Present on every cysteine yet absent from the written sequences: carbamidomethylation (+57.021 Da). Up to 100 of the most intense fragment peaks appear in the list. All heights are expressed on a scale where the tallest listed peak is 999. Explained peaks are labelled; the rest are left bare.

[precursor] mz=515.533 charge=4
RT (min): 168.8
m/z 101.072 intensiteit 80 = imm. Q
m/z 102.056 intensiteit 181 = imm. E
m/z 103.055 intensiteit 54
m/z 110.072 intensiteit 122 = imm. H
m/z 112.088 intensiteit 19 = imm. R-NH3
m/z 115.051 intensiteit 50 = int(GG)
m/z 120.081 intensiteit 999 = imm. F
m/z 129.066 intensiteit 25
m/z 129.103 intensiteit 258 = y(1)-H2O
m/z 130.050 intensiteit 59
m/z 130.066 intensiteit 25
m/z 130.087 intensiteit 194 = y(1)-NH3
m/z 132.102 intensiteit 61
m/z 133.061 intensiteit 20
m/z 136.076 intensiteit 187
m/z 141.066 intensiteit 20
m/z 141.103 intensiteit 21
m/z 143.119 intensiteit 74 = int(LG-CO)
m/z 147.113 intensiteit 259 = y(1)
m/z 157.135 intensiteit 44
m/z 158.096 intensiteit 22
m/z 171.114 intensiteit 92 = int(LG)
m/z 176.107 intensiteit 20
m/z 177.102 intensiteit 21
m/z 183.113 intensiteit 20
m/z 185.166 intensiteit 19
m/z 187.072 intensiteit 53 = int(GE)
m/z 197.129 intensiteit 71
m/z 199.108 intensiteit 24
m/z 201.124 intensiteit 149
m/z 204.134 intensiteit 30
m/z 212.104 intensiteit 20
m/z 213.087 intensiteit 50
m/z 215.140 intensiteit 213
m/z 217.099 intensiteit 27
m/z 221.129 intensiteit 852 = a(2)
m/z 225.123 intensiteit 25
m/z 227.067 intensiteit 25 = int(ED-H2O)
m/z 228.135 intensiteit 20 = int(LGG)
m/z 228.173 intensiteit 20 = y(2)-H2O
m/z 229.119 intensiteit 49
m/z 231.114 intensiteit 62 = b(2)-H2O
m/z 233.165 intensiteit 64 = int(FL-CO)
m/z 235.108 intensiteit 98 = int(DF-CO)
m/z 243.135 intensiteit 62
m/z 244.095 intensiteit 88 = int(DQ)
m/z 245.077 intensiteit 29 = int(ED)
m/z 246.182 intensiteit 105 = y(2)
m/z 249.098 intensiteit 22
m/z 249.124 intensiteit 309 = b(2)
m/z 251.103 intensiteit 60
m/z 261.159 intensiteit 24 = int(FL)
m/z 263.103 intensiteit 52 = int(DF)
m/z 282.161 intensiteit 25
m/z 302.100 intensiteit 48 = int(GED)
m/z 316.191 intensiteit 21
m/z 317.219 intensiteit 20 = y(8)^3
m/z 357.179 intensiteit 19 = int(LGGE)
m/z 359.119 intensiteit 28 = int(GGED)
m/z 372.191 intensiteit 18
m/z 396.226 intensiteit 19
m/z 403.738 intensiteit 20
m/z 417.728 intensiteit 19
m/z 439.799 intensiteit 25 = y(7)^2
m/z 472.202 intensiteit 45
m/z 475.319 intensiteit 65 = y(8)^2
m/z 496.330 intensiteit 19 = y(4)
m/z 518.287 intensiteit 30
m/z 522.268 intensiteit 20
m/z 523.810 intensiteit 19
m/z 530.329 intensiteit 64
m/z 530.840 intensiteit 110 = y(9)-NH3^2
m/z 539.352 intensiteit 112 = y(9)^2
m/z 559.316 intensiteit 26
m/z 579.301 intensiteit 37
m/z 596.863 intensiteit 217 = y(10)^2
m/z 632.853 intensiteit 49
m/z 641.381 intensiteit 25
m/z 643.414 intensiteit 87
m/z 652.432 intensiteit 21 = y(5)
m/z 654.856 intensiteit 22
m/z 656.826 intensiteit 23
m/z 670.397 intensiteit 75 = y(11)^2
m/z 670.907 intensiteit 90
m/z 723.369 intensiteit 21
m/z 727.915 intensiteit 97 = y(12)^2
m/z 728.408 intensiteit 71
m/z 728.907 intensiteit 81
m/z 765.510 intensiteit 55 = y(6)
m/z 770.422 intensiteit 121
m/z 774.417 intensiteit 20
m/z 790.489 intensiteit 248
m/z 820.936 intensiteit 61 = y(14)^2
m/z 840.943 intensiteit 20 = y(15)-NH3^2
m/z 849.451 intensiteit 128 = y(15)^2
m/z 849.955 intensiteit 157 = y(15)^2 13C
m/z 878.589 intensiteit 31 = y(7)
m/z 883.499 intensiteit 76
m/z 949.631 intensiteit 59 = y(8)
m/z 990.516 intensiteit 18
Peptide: TFLGGEDFDQALLRHIVK (near certain)
PTMs: none | Formula: C94H147N25O27 | Monoisotopic mass: 2058.0898 Da | Cleavages seen: 14 of 17 | Residues whose order the peaks leave open: T1-F2, G5-E6, H15-I16

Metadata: The biological source of the sample is Homo sapiens. The sample: method: Q Exactive, LC-MS/MS. The experiment used HCD for fragmentation.